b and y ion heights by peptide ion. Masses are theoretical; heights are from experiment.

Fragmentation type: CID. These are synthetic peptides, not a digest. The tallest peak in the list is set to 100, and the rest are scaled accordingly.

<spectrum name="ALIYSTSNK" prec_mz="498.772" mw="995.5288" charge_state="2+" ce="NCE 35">
<peaks>
<p mz="147.113" intensity="1" annotation="y1"/>
<p mz="185.128" intensity="25" annotation="b2"/>
<p mz="225.121" intensity="1" annotation="y4 2+"/>
<p mz="261.156" intensity="2" annotation="y2"/>
<p mz="268.637" intensity="1" annotation="y5 2+"/>
<p mz="298.213" intensity="27" annotation="b3"/>
<p mz="348.188" intensity="5" annotation="y3"/>
<p mz="350.169" intensity="1" annotation="y6 2+"/>
<p mz="406.711" intensity="35" annotation="y7 2+"/>
<p mz="449.235" intensity="9" annotation="y4"/>
<p mz="461.276" intensity="15" annotation="b4"/>
<p mz="463.253" intensity="3" annotation="y8 2+"/>
<p mz="536.267" intensity="33" annotation="y5"/>
<p mz="548.308" intensity="6" annotation="b5"/>
<p mz="649.356" intensity="3" annotation="b6"/>
<p mz="699.331" intensity="100" annotation="y6"/>
<p mz="736.388" intensity="1" annotation="b7"/>
<p mz="812.415" intensity="82" annotation="y7"/>
<p mz="850.430" intensity="2" annotation="b8"/>
<p mz="925.499" intensity="1" annotation="y8"/>
</peaks>
</spectrum>

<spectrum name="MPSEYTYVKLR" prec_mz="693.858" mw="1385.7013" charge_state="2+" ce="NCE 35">
<peaks>
<p mz="229.101" intensity="3" annotation="b2"/>
<p mz="288.203" intensity="4" annotation="y2"/>
<p mz="316.133" intensity="3" annotation="b3"/>
<p mz="390.242" intensity="2" annotation="y6 2+"/>
<p mz="416.298" intensity="9" annotation="y3"/>
<p mz="445.175" intensity="5" annotation="b4"/>
<p mz="471.774" intensity="4" annotation="y7 2+"/>
<p mz="515.366" intensity="10" annotation="y4"/>
<p mz="536.295" intensity="5" annotation="y8 2+"/>
<p mz="550.260" intensity="1" annotation="b9 2+"/>
<p mz="579.811" intensity="37" annotation="y9 2+"/>
<p mz="606.802" intensity="2" annotation="b10 2+"/>
<p mz="608.238" intensity="7" annotation="b5"/>
<p mz="628.338" intensity="100" annotation="y10 2+"/>
<p mz="678.430" intensity="18" annotation="y5"/>
<p mz="709.286" intensity="3" annotation="b6"/>
<p mz="779.477" intensity="28" annotation="y6"/>
<p mz="872.349" intensity="3" annotation="b7"/>
<p mz="942.541" intensity="31" annotation="y7"/>
<p mz="971.418" intensity="3" annotation="b8"/>
<p mz="1071.583" intensity="12" annotation="y8"/>
<p mz="1099.513" intensity="2" annotation="b9"/>
<p mz="1158.615" intensity="26" annotation="y9"/>
<p mz="1212.597" intensity="4" annotation="b10"/>
<p mz="1255.668" intensity="10" annotation="y10"/>
</peaks>
</spectrum>

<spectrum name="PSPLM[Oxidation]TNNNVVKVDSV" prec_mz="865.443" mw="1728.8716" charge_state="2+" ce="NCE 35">
<peaks>
<p mz="282.145" intensity="1" annotation="b3"/>
<p mz="320.145" intensity="1" annotation="y3"/>
<p mz="395.229" intensity="4" annotation="b4"/>
<p mz="419.214" intensity="2" annotation="y4"/>
<p mz="430.248" intensity="4" annotation="y8 2+"/>
<p mz="487.269" intensity="1" annotation="y9 2+"/>
<p mz="542.264" intensity="9" annotation="b5"/>
<p mz="544.291" intensity="2" annotation="y10 2+"/>
<p mz="547.309" intensity="32" annotation="y5"/>
<p mz="643.312" intensity="4" annotation="b6"/>
<p mz="646.377" intensity="18" annotation="y6"/>
<p mz="656.340" intensity="5" annotation="b12 2+"/>
<p mz="668.332" intensity="2" annotation="y12 2+"/>
<p mz="705.874" intensity="21" annotation="b13 2+"/>
<p mz="745.445" intensity="8" annotation="y7"/>
<p mz="757.355" intensity="10" annotation="b7"/>
<p mz="763.388" intensity="100" annotation="b14 2+"/>
<p mz="773.401" intensity="92" annotation="y14 2+"/>
<p mz="806.904" intensity="16" annotation="b15 2+"/>
<p mz="816.917" intensity="10" annotation="y15 2+"/>
<p mz="871.398" intensity="2" annotation="b8"/>
<p mz="973.531" intensity="4" annotation="y9"/>
<p mz="985.441" intensity="6" annotation="b9"/>
<p mz="1084.509" intensity="10" annotation="b10"/>
<p mz="1087.574" intensity="5" annotation="y10"/>
<p mz="1183.578" intensity="29" annotation="b11"/>
<p mz="1188.622" intensity="9" annotation="y11"/>
<p mz="1311.673" intensity="7" annotation="b12"/>
<p mz="1335.657" intensity="4" annotation="y12"/>
<p mz="1410.741" intensity="1" annotation="b13"/>
<p mz="1448.741" intensity="1" annotation="y13"/>
<p mz="1525.768" intensity="1" annotation="b14"/>
<p mz="1545.794" intensity="2" annotation="y14"/>
<p mz="1632.826" intensity="1" annotation="y15"/>
</peaks>
</spectrum>

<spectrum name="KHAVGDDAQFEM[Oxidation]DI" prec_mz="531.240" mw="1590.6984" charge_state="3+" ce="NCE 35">
<peaks>
<p mz="169.103" intensity="1" annotation="b3 2+"/>
<p mz="218.637" intensity="1" annotation="b4 2+"/>
<p mz="247.129" intensity="12" annotation="y2"/>
<p mz="247.148" intensity="12" annotation="b5 2+"/>
<p mz="266.161" intensity="1" annotation="b2"/>
<p mz="304.661" intensity="1" annotation="b6 2+"/>
<p mz="337.198" intensity="1" annotation="b3"/>
<p mz="362.175" intensity="2" annotation="b7 2+"/>
<p mz="394.164" intensity="7" annotation="y3"/>
<p mz="397.693" intensity="6" annotation="b8 2+"/>
<p mz="436.267" intensity="2" annotation="b4"/>
<p mz="461.723" intensity="20" annotation="b9 2+"/>
<p mz="493.288" intensity="1" annotation="b5"/>
<p mz="523.207" intensity="12" annotation="y4"/>
<p mz="599.778" intensity="24" annotation="b11 2+"/>
<p mz="608.315" intensity="1" annotation="b6"/>
<p mz="670.275" intensity="10" annotation="y5"/>
<p mz="673.296" intensity="43" annotation="b12 2+"/>
<p mz="723.342" intensity="3" annotation="b7"/>
<p mz="730.809" intensity="100" annotation="b13 2+"/>
<p mz="794.379" intensity="1" annotation="b8"/>
<p mz="798.334" intensity="1" annotation="y6"/>
<p mz="869.371" intensity="1" annotation="y7"/>
<p mz="922.438" intensity="1" annotation="b9"/>
<p mz="984.398" intensity="1" annotation="y8"/>
<p mz="1069.506" intensity="1" annotation="b10"/>
<p mz="1156.446" intensity="1" annotation="y10"/>
<p mz="1198.549" intensity="1" annotation="b11"/>
</peaks>
</spectrum>

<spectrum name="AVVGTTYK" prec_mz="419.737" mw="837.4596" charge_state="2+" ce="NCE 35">
<peaks>
<p mz="147.113" intensity="1" annotation="y1"/>
<p mz="171.113" intensity="31" annotation="b2"/>
<p mz="256.639" intensity="1" annotation="y4 2+"/>
<p mz="270.181" intensity="9" annotation="b3"/>
<p mz="285.150" intensity="1" annotation="y5 2+"/>
<p mz="310.176" intensity="1" annotation="y2"/>
<p mz="327.203" intensity="1" annotation="b4"/>
<p mz="334.684" intensity="14" annotation="y6 2+"/>
<p mz="384.219" intensity="1" annotation="y7 2+"/>
<p mz="411.224" intensity="9" annotation="y3"/>
<p mz="428.250" intensity="1" annotation="b5"/>
<p mz="512.271" intensity="2" annotation="y4"/>
<p mz="529.298" intensity="1" annotation="b6"/>
<p mz="569.293" intensity="26" annotation="y5"/>
<p mz="668.361" intensity="100" annotation="y6"/>
<p mz="692.361" intensity="1" annotation="b7"/>
<p mz="767.430" intensity="1" annotation="y7"/>
</peaks>
</spectrum>

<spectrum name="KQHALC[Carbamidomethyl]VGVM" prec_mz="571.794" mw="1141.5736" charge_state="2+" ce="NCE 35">
<peaks>
<p mz="249.127" intensity="2" annotation="y2"/>
<p mz="257.161" intensity="1" annotation="b2"/>
<p mz="306.148" intensity="1" annotation="y3"/>
<p mz="369.689" intensity="1" annotation="b6 2+"/>
<p mz="394.220" intensity="4" annotation="b3"/>
<p mz="405.217" intensity="3" annotation="y4"/>
<p mz="419.224" intensity="6" annotation="b7 2+"/>
<p mz="447.734" intensity="16" annotation="b8 2+"/>
<p mz="465.257" intensity="5" annotation="b4"/>
<p mz="497.269" intensity="100" annotation="b9 2+"/>
<p mz="565.247" intensity="3" annotation="y5"/>
<p mz="578.341" intensity="4" annotation="b5"/>
<p mz="678.331" intensity="3" annotation="y6"/>
<p mz="738.372" intensity="6" annotation="b6"/>
<p mz="749.368" intensity="2" annotation="y7"/>
<p mz="837.440" intensity="12" annotation="b7"/>
<p mz="886.427" intensity="5" annotation="y8"/>
<p mz="894.461" intensity="6" annotation="b8"/>
<p mz="993.530" intensity="6" annotation="b9"/>
<p mz="1014.486" intensity="1" annotation="y9"/>
</peaks>
</spectrum>

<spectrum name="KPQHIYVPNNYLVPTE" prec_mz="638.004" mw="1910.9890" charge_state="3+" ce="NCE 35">
<peaks>
<p mz="226.155" intensity="1" annotation="b2"/>
<p mz="246.140" intensity="1" annotation="b4 2+"/>
<p mz="249.108" intensity="2" annotation="y2"/>
<p mz="346.161" intensity="34" annotation="y3"/>
<p mz="354.214" intensity="1" annotation="b3"/>
<p mz="384.214" intensity="1" annotation="b6 2+"/>
<p mz="433.748" intensity="6" annotation="b7 2+"/>
<p mz="445.229" intensity="3" annotation="y4"/>
<p mz="482.274" intensity="1" annotation="b8 2+"/>
<p mz="491.272" intensity="1" annotation="b4"/>
<p mz="539.296" intensity="2" annotation="b9 2+"/>
<p mz="558.313" intensity="1" annotation="y5"/>
<p mz="596.317" intensity="2" annotation="b10 2+"/>
<p mz="604.357" intensity="3" annotation="b5"/>
<p mz="677.849" intensity="1" annotation="b11 2+"/>
<p mz="721.377" intensity="1" annotation="y6"/>
<p mz="734.391" intensity="11" annotation="b12 2+"/>
<p mz="767.420" intensity="1" annotation="b6"/>
<p mz="779.899" intensity="1" annotation="y13 2+"/>
<p mz="783.925" intensity="100" annotation="b13 2+"/>
<p mz="832.451" intensity="3" annotation="b14 2+"/>
<p mz="835.420" intensity="1" annotation="y7"/>
<p mz="843.928" intensity="2" annotation="y14 2+"/>
<p mz="866.488" intensity="3" annotation="b7"/>
<p mz="882.975" intensity="22" annotation="b15 2+"/>
<p mz="892.454" intensity="2" annotation="y15 2+"/>
<p mz="963.541" intensity="1" annotation="b8"/>
<p mz="1046.515" intensity="1" annotation="y9"/>
<p mz="1145.584" intensity="1" annotation="y10"/>
</peaks>
</spectrum>

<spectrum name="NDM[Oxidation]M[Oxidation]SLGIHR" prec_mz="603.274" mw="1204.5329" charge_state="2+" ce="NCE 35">
<peaks>
<p mz="175.119" intensity="6" annotation="y1"/>
<p mz="230.077" intensity="3" annotation="b2"/>
<p mz="298.187" intensity="3" annotation="y5 2+"/>
<p mz="312.178" intensity="44" annotation="y2"/>
<p mz="341.703" intensity="1" annotation="y6 2+"/>
<p mz="377.113" intensity="11" annotation="b3"/>
<p mz="415.221" intensity="1" annotation="y7 2+"/>
<p mz="425.262" intensity="11" annotation="y3"/>
<p mz="482.283" intensity="56" annotation="y4"/>
<p mz="488.739" intensity="100" annotation="y8 2+"/>
<p mz="516.218" intensity="1" annotation="b9 2+"/>
<p mz="524.148" intensity="9" annotation="b4"/>
<p mz="546.252" intensity="27" annotation="y9 2+"/>
<p mz="682.399" intensity="25" annotation="y6"/>
<p mz="724.264" intensity="6" annotation="b6"/>
<p mz="781.286" intensity="5" annotation="b7"/>
<p mz="829.435" intensity="19" annotation="y7"/>
<p mz="894.370" intensity="13" annotation="b8"/>
<p mz="976.470" intensity="4" annotation="y8"/>
<p mz="1031.428" intensity="23" annotation="b9"/>
<p mz="1091.497" intensity="1" annotation="y9"/>
</peaks>
</spectrum>

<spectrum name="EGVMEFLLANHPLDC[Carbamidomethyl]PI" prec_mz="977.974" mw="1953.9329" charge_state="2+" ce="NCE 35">
<peaks>
<p mz="389.185" intensity="24" annotation="y3"/>
<p mz="417.180" intensity="3" annotation="b4"/>
<p mz="483.229" intensity="6" annotation="y8 2+"/>
<p mz="504.212" intensity="9" annotation="y4"/>
<p mz="546.223" intensity="7" annotation="b5"/>
<p mz="575.290" intensity="8" annotation="y10 2+"/>
<p mz="617.296" intensity="4" annotation="y5"/>
<p mz="621.303" intensity="6" annotation="b11 2+"/>
<p mz="693.291" intensity="11" annotation="b6"/>
<p mz="705.366" intensity="9" annotation="y12 2+"/>
<p mz="714.349" intensity="31" annotation="y6"/>
<p mz="726.371" intensity="14" annotation="b13 2+"/>
<p mz="769.887" intensity="7" annotation="y13 2+"/>
<p mz="783.885" intensity="11" annotation="b14 2+"/>
<p mz="806.375" intensity="33" annotation="b7"/>
<p mz="835.407" intensity="12" annotation="y14 2+"/>
<p mz="851.408" intensity="40" annotation="y7"/>
<p mz="863.900" intensity="27" annotation="b15 2+"/>
<p mz="884.942" intensity="26" annotation="y15 2+"/>
<p mz="912.426" intensity="31" annotation="b16 2+"/>
<p mz="913.452" intensity="21" annotation="y16 2+"/>
<p mz="919.459" intensity="71" annotation="b8"/>
<p mz="965.451" intensity="59" annotation="y8"/>
<p mz="990.496" intensity="11" annotation="b9"/>
<p mz="1036.488" intensity="100" annotation="y9"/>
<p mz="1104.539" intensity="17" annotation="b10"/>
<p mz="1149.572" intensity="73" annotation="y10"/>
<p mz="1241.598" intensity="43" annotation="b11"/>
<p mz="1262.656" intensity="20" annotation="y11"/>
<p mz="1338.651" intensity="5" annotation="b12"/>
<p mz="1409.725" intensity="26" annotation="y12"/>
<p mz="1451.735" intensity="20" annotation="b13"/>
<p mz="1538.767" intensity="5" annotation="y13"/>
<p mz="1566.762" intensity="44" annotation="b14"/>
<p mz="1669.808" intensity="1" annotation="y14"/>
<p mz="1726.793" intensity="41" annotation="b15"/>
<p mz="1825.898" intensity="1" annotation="y16"/>
</peaks>
</spectrum>

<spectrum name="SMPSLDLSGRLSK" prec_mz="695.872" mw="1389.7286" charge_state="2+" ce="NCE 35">
<peaks>
<p mz="219.080" intensity="1" annotation="b2"/>
<p mz="234.145" intensity="1" annotation="y2"/>
<p mz="316.133" intensity="1" annotation="b3"/>
<p mz="347.229" intensity="1" annotation="y3"/>
<p mz="380.737" intensity="1" annotation="y7 2+"/>
<p mz="403.165" intensity="1" annotation="b4"/>
<p mz="438.251" intensity="1" annotation="y8 2+"/>
<p mz="494.793" intensity="1" annotation="y9 2+"/>
<p mz="503.330" intensity="1" annotation="y4"/>
<p mz="516.249" intensity="1" annotation="b5"/>
<p mz="522.761" intensity="2" annotation="b10 2+"/>
<p mz="538.309" intensity="1" annotation="y10 2+"/>
<p mz="560.352" intensity="2" annotation="y5"/>
<p mz="579.303" intensity="1" annotation="b11 2+"/>
<p mz="586.835" intensity="100" annotation="y11 2+"/>
<p mz="631.276" intensity="3" annotation="b6"/>
<p mz="647.383" intensity="6" annotation="y6"/>
<p mz="652.356" intensity="3" annotation="y12 2+"/>
<p mz="744.360" intensity="1" annotation="b7"/>
<p mz="760.468" intensity="11" annotation="y7"/>
<p mz="831.392" intensity="1" annotation="b8"/>
<p mz="875.495" intensity="7" annotation="y8"/>
<p mz="888.413" intensity="1" annotation="b9"/>
<p mz="988.579" intensity="2" annotation="y9"/>
<p mz="1044.514" intensity="1" annotation="b10"/>
<p mz="1075.611" intensity="2" annotation="y10"/>
<p mz="1157.598" intensity="2" annotation="b11"/>
<p mz="1172.663" intensity="7" annotation="y11"/>
<p mz="1244.630" intensity="2" annotation="b12"/>
</peaks>
</spectrum>

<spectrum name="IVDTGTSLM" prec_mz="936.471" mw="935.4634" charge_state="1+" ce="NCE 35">
<peaks>
<p mz="263.142" intensity="1" annotation="y2"/>
<p mz="328.187" intensity="1" annotation="b3"/>
<p mz="350.174" intensity="1" annotation="y3"/>
<p mz="429.234" intensity="2" annotation="b4"/>
<p mz="451.222" intensity="1" annotation="y4"/>
<p mz="486.256" intensity="3" annotation="b5"/>
<p mz="508.244" intensity="3" annotation="y5"/>
<p mz="587.304" intensity="10" annotation="b6"/>
<p mz="609.291" intensity="16" annotation="y6"/>
<p mz="674.336" intensity="25" annotation="b7"/>
<p mz="724.318" intensity="17" annotation="y7"/>
<p mz="787.420" intensity="100" annotation="b8"/>
<p mz="823.387" intensity="1" annotation="y8"/>
</peaks>
</spectrum>

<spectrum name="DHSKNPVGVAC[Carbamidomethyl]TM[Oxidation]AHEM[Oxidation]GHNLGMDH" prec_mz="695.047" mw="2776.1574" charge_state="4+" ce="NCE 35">
<peaks>
<p mz="194.759" intensity="1" annotation="b5 3+"/>
<p mz="227.110" intensity="1" annotation="b6 3+"/>
<p mz="230.086" intensity="1" annotation="y4 2+"/>
<p mz="253.093" intensity="16" annotation="b2"/>
<p mz="260.133" intensity="1" annotation="b7 3+"/>
<p mz="271.104" intensity="1" annotation="y2"/>
<p mz="275.122" intensity="1" annotation="y7 3+"/>
<p mz="279.140" intensity="1" annotation="b8 3+"/>
<p mz="291.635" intensity="1" annotation="b5 2+"/>
<p mz="294.129" intensity="1" annotation="y8 3+"/>
<p mz="312.163" intensity="2" annotation="b9 3+"/>
<p mz="340.125" intensity="5" annotation="b3"/>
<p mz="340.162" intensity="5" annotation="b6 2+"/>
<p mz="343.141" intensity="1" annotation="y9 3+"/>
<p mz="343.650" intensity="1" annotation="y6 2+"/>
<p mz="386.155" intensity="2" annotation="y10 3+"/>
<p mz="389.185" intensity="1" annotation="b11 3+"/>
<p mz="389.696" intensity="17" annotation="b7 2+"/>
<p mz="402.144" intensity="1" annotation="y3"/>
<p mz="412.179" intensity="2" annotation="y7 2+"/>
<p mz="418.206" intensity="5" annotation="b8 2+"/>
<p mz="459.166" intensity="6" annotation="y4"/>
<p mz="467.741" intensity="10" annotation="b9 2+"/>
<p mz="468.220" intensity="9" annotation="b4"/>
<p mz="495.559" intensity="3" annotation="b14 3+"/>
<p mz="503.259" intensity="13" annotation="b10 2+"/>
<p mz="504.532" intensity="3" annotation="y13 3+"/>
<p mz="514.208" intensity="4" annotation="y9 2+"/>
<p mz="538.215" intensity="4" annotation="y14 3+"/>
<p mz="541.245" intensity="3" annotation="b15 3+"/>
<p mz="572.250" intensity="5" annotation="y5"/>
<p mz="582.263" intensity="9" annotation="b5"/>
<p mz="583.275" intensity="8" annotation="b11 2+"/>
<p mz="584.259" intensity="5" annotation="b16 3+"/>
<p mz="591.558" intensity="8" annotation="y15 3+"/>
<p mz="615.237" intensity="14" annotation="y16 3+"/>
<p mz="633.271" intensity="6" annotation="b17 3+"/>
<p mz="647.259" intensity="7" annotation="y11 2+"/>
<p mz="648.260" intensity="36" annotation="y17 3+"/>
<p mz="652.278" intensity="7" annotation="b18 3+"/>
<p mz="679.316" intensity="66" annotation="b6"/>
<p mz="682.777" intensity="16" annotation="y12 2+"/>
<p mz="686.293" intensity="35" annotation="y6"/>
<p mz="697.965" intensity="1" annotation="b19 3+"/>
<p mz="707.316" intensity="4" annotation="b13 2+"/>
<p mz="732.641" intensity="19" annotation="y20 3+"/>
<p mz="735.979" intensity="5" annotation="b20 3+"/>
<p mz="756.295" intensity="10" annotation="y13 2+"/>
<p mz="770.655" intensity="12" annotation="y21 3+"/>
<p mz="773.674" intensity="2" annotation="b21 3+"/>
<p mz="778.384" intensity="8" annotation="b7"/>
<p mz="792.681" intensity="5" annotation="b22 3+"/>
<p mz="806.819" intensity="20" annotation="y14 2+"/>
<p mz="811.364" intensity="5" annotation="b15 2+"/>
<p mz="813.354" intensity="9" annotation="y22 3+"/>
<p mz="823.352" intensity="8" annotation="y7"/>
<p mz="835.406" intensity="7" annotation="b8"/>
<p mz="836.361" intensity="14" annotation="b23 3+"/>
<p mz="842.364" intensity="33" annotation="y23 3+"/>
<p mz="874.703" intensity="19" annotation="b24 3+"/>
<p mz="875.885" intensity="18" annotation="b16 2+"/>
<p mz="880.373" intensity="3" annotation="y8"/>
<p mz="886.834" intensity="42" annotation="y15 2+"/>
<p mz="888.051" intensity="21" annotation="y24 3+"/>
<p mz="922.353" intensity="56" annotation="y16 2+"/>
<p mz="934.474" intensity="6" annotation="b9"/>
<p mz="949.403" intensity="1" annotation="b17 2+"/>
<p mz="971.887" intensity="6" annotation="y17 2+"/>
<p mz="1000.398" intensity="100" annotation="y18 2+"/>
<p mz="1005.511" intensity="4" annotation="b10"/>
<p mz="1027.408" intensity="2" annotation="y9"/>
<p mz="1046.443" intensity="2" annotation="b19 2+"/>
<p mz="1098.458" intensity="6" annotation="y20 2+"/>
<p mz="1103.465" intensity="1" annotation="b20 2+"/>
<p mz="1155.480" intensity="3" annotation="y21 2+"/>
<p mz="1156.451" intensity="3" annotation="y10"/>
<p mz="1165.542" intensity="1" annotation="b11"/>
<p mz="1188.518" intensity="1" annotation="b22 2+"/>
<p mz="1219.527" intensity="1" annotation="y22 2+"/>
<p mz="1263.043" intensity="1" annotation="y23 2+"/>
<p mz="1266.590" intensity="1" annotation="b12"/>
<p mz="1293.510" intensity="1" annotation="y11"/>
<p mz="1311.551" intensity="1" annotation="b24 2+"/>
<p mz="1364.547" intensity="1" annotation="y12"/>
<p mz="1413.625" intensity="1" annotation="b13"/>
<p mz="1511.582" intensity="1" annotation="y13"/>
<p mz="1612.630" intensity="1" annotation="y14"/>
<p mz="1621.721" intensity="1" annotation="b15"/>
</peaks>
</spectrum>

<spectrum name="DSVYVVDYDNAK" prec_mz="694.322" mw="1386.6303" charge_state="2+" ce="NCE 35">
<peaks>
<p mz="203.066" intensity="1" annotation="b2"/>
<p mz="218.150" intensity="1" annotation="y2"/>
<p mz="302.135" intensity="9" annotation="b3"/>
<p mz="332.193" intensity="5" annotation="y3"/>
<p mz="363.159" intensity="1" annotation="y6 2+"/>
<p mz="412.693" intensity="1" annotation="y7 2+"/>
<p mz="447.220" intensity="16" annotation="y4"/>
<p mz="462.227" intensity="1" annotation="y8 2+"/>
<p mz="465.198" intensity="17" annotation="b4"/>
<p mz="543.759" intensity="6" annotation="y9 2+"/>
<p mz="564.266" intensity="36" annotation="b5"/>
<p mz="593.293" intensity="13" annotation="y10 2+"/>
<p mz="610.283" intensity="15" annotation="y5"/>
<p mz="636.809" intensity="2" annotation="y11 2+"/>
<p mz="663.335" intensity="27" annotation="b6"/>
<p mz="725.310" intensity="57" annotation="y6"/>
<p mz="778.362" intensity="7" annotation="b7"/>
<p mz="824.378" intensity="100" annotation="y7"/>
<p mz="923.447" intensity="51" annotation="y8"/>
<p mz="941.425" intensity="8" annotation="b8"/>
<p mz="1056.452" intensity="4" annotation="b9"/>
<p mz="1086.510" intensity="42" annotation="y9"/>
<p mz="1170.495" intensity="2" annotation="b10"/>
<p mz="1185.579" intensity="1" annotation="y10"/>
<p mz="1241.532" intensity="4" annotation="b11"/>
<p mz="1272.611" intensity="1" annotation="y11"/>
</peaks>
</spectrum>

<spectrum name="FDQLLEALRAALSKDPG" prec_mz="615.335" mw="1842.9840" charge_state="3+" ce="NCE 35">
<peaks>
<p mz="173.092" intensity="1" annotation="y2"/>
<p mz="263.103" intensity="8" annotation="b2"/>
<p mz="288.119" intensity="6" annotation="y3"/>
<p mz="308.669" intensity="2" annotation="y6 2+"/>
<p mz="344.187" intensity="1" annotation="y7 2+"/>
<p mz="379.706" intensity="1" annotation="y8 2+"/>
<p mz="391.161" intensity="12" annotation="b3"/>
<p mz="416.214" intensity="11" annotation="y4"/>
<p mz="457.756" intensity="19" annotation="y9 2+"/>
<p mz="503.246" intensity="42" annotation="y5"/>
<p mz="504.245" intensity="26" annotation="b4"/>
<p mz="514.298" intensity="21" annotation="y10 2+"/>
<p mz="543.801" intensity="54" annotation="b9 2+"/>
<p mz="549.817" intensity="31" annotation="y11 2+"/>
<p mz="579.319" intensity="41" annotation="b10 2+"/>
<p mz="617.329" intensity="1" annotation="b5"/>
<p mz="670.880" intensity="100" annotation="y13 2+"/>
<p mz="671.380" intensity="100" annotation="b12 2+"/>
<p mz="687.367" intensity="11" annotation="y7"/>
<p mz="714.896" intensity="18" annotation="b13 2+"/>
<p mz="727.422" intensity="54" annotation="y14 2+"/>
<p mz="746.372" intensity="6" annotation="b6"/>
<p mz="758.404" intensity="25" annotation="y8"/>
<p mz="778.943" intensity="2" annotation="b14 2+"/>
<p mz="791.452" intensity="58" annotation="y15 2+"/>
<p mz="817.409" intensity="4" annotation="b7"/>
<p mz="836.457" intensity="51" annotation="b15 2+"/>
<p mz="848.965" intensity="15" annotation="y16 2+"/>
<p mz="884.983" intensity="1" annotation="b16 2+"/>
<p mz="914.505" intensity="1" annotation="y9"/>
<p mz="930.493" intensity="7" annotation="b8"/>
<p mz="1027.589" intensity="1" annotation="y10"/>
<p mz="1086.594" intensity="2" annotation="b9"/>
<p mz="1098.627" intensity="1" annotation="y11"/>
<p mz="1157.631" intensity="1" annotation="b10"/>
<p mz="1228.668" intensity="4" annotation="b11"/>
<p mz="1341.753" intensity="1" annotation="b12"/>
<p mz="1428.785" intensity="1" annotation="b13"/>
</peaks>
</spectrum>